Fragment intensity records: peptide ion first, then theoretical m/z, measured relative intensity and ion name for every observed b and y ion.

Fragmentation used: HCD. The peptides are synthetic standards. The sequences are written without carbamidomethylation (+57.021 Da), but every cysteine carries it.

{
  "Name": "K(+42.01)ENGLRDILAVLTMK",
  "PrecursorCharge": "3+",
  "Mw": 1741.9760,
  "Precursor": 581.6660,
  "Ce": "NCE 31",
  "masses": [147.113, 278.153, 300.155, 379.201, 414.198, 428.220, 484.762, 492.285, 541.304, 576.822, 662.391, 665.400, 722.421, 775.475, 786.943, 855.432, 968.516, 1081.600, 1152.637],
  "heights": [2400, 1700, 1899, 2300, 600, 3999, 800, 1899, 800, 1999, 3701, 2400, 9999, 2400, 7499, 1700, 1000, 700, 1700],
  "ann": ["y1", "y2", "b2", "y3", "b3", "b7^2+", "b8^2+", "y4", "b9^2+", "b10^2+", "y6", "y12^2+", "y13^2+", "y7", "y14^2+", "b7", "b8", "b9", "b10"]
}

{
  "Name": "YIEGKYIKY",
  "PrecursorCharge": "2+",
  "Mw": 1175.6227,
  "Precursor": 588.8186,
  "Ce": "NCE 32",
  "masses": [182.081, 277.155, 310.176, 406.197, 423.260, 450.745, 463.219, 507.287, 586.324, 591.314, 714.419, 754.377, 771.440, 867.461, 900.483, 1013.567],
  "heights": [3501, 4699, 3401, 800, 1000, 500, 300, 1700, 1200, 7499, 600, 2199, 2600, 1700, 9999, 1899],
  "ann": ["y1", "b2", "y2", "b3", "y3", "y7^2+", "b4", "y8^2+", "y4", "b5", "y5", "b6", "y6", "b7", "y7", "y8"]
}

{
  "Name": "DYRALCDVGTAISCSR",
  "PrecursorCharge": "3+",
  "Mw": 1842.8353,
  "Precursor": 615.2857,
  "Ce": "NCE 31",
  "masses": [175.119, 262.151, 310.164, 311.652, 390.179, 422.182, 435.199, 447.692, 497.227, 506.236, 509.214, 525.737, 576.261, 619.320, 622.298, 693.335, 779.350, 794.383, 851.404, 894.377, 993.446, 1050.467, 1151.515, 1222.552],
  "heights": [1200, 700, 400, 500, 500, 1700, 600, 2099, 900, 400, 9999, 500, 300, 2600, 8197, 4399, 2099, 1899, 6000, 9398, 2099, 1899, 600, 1400],
  "ann": ["y1", "y2", "b5^2+", "y5^2+", "b6^2+", "y3", "b3", "b7^2+", "b8^2+", "b4", "y4", "b9^2+", "b10^2+", "b5", "y5", "y6", "b6", "y7", "y8", "b7", "b8", "b9", "b10", "b11"]
}

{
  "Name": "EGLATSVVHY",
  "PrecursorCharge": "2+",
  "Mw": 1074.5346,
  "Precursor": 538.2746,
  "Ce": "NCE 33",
  "masses": [182.081, 187.071, 300.155, 319.140, 353.182, 371.193, 418.208, 517.277, 604.309, 705.357, 776.394, 889.478, 946.499],
  "heights": [1100, 3401, 1800, 9999, 900, 300, 2800, 1100, 4899, 6000, 5097, 600, 400],
  "ann": ["y1", "b2", "b3", "y2", "y6^2+", "b4", "y3", "y4", "y5", "y6", "y7", "y8", "y9"]
}